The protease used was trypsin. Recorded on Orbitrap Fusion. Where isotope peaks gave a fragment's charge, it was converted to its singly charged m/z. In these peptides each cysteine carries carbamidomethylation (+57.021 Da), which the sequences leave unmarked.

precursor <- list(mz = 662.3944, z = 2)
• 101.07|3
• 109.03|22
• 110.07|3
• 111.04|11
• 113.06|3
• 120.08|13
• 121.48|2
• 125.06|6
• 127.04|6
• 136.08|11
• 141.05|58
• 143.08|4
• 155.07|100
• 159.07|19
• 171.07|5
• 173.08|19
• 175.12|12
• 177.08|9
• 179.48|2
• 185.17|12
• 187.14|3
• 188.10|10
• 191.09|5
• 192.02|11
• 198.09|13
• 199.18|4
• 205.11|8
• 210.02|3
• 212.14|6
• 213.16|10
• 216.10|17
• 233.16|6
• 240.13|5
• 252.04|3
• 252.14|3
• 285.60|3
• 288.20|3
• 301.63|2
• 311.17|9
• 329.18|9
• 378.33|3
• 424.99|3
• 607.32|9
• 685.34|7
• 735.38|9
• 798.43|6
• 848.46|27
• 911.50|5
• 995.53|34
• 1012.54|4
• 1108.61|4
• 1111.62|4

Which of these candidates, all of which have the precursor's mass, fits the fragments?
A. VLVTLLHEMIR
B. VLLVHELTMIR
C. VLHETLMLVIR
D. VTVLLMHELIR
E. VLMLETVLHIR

Choice A, VLVTLLHEMIR.

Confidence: near certain, 99%
Matched peaks: {"y1 +R": 175.12, "y2 +I": 288.20, "y5 +HEM": 685.34, "y6 +L": 798.43, "y7 +L": 911.50, "y8 +T": 1012.54, "y9 +V": 1111.62, "b2 +VL": 213.16, "y8-NH3": 995.53, "a2": 185.17, "immonium H": 110.07}